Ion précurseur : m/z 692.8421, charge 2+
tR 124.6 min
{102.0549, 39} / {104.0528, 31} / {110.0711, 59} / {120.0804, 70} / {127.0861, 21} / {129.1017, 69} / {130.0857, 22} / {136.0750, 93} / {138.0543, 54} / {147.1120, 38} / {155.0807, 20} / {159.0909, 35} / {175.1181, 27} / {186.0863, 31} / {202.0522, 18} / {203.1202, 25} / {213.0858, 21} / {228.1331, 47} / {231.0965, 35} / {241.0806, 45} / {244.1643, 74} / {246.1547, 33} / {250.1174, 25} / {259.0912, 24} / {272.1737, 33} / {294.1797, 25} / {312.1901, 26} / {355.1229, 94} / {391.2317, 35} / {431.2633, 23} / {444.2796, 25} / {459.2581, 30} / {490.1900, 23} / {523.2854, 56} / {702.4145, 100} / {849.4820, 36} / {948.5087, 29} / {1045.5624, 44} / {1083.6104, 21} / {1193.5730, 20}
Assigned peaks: {"y1 +K": 147.1120, "y2 +P": 244.1643, "y3 +F": 391.2317, "y6 +PTL": 702.4145, "y7 +F": 849.4820, "b2 +EE": 259.0912, "y1-18": 129.1017, "y1-17": 130.0857, "y5-18^2+": 294.1797, "b2-18": 241.0806, "b3-18": 355.1229, "a1": 102.0549, "a2": 231.0965, "int PTL": 312.1901, "int FPTL": 459.2581, "Imm-F": 120.0804, "Imm-Y": 136.0750}
Leading candidate: EENYFPTLFPK
Confidence: firm
Elemental formula: C67H93N13O19
Error: -1.0 ppm
Bonds covered: 6 of 10
Precursor neutral mass: 1383.670 Da

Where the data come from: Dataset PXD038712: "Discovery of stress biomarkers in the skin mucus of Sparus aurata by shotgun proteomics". The sample comes from Sparus aurata. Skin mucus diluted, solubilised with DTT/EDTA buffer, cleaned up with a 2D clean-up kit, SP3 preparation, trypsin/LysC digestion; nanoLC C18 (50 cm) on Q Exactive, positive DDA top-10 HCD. Peptides were generated by digestion with trypsin. These spectra were measured on Q Exactive.